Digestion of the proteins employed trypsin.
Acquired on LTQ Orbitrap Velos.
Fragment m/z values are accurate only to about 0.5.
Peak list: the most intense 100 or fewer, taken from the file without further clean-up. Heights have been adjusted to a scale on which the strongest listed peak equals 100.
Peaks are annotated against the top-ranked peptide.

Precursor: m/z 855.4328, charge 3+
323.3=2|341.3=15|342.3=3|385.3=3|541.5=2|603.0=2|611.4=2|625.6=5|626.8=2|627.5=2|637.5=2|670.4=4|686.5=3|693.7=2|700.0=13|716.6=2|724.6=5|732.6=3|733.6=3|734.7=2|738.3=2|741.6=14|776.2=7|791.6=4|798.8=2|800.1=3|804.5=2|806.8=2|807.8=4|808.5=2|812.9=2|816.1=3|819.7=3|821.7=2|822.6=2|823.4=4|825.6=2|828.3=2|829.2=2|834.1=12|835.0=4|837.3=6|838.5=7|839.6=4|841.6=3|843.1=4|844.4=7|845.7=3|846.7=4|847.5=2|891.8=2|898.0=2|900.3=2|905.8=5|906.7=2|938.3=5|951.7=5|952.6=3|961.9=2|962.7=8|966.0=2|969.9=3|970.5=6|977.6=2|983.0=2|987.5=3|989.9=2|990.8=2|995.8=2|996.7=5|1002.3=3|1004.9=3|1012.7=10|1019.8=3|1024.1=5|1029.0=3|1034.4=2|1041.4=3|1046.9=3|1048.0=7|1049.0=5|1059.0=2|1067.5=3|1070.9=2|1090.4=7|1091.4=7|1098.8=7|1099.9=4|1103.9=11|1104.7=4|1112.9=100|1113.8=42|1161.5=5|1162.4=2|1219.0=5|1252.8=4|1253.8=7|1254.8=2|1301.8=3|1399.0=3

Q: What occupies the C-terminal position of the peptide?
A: Lysine (K).

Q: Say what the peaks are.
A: 341.3 = y3, 951.7 = y9, 385.3 = b3, 1112.9 = b18^2, 1012.7 = y17^2 or b16^2, 1103.9 = b18-H2O^2 or b18-NH3^2, 952.6 = y9 13C

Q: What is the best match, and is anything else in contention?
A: LRDRQWHQEGC(+57.02)FPVLTAEPPK
Reliability: 0.99
Runners-up: nothing close

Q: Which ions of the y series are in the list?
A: y3 and y9.

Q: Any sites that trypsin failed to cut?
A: 2 missed: after R2 and R4.

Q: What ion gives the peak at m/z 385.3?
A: The ion observed at m/z 385.3 is b3. It represents the first 3 residues (LRD), charge 1+.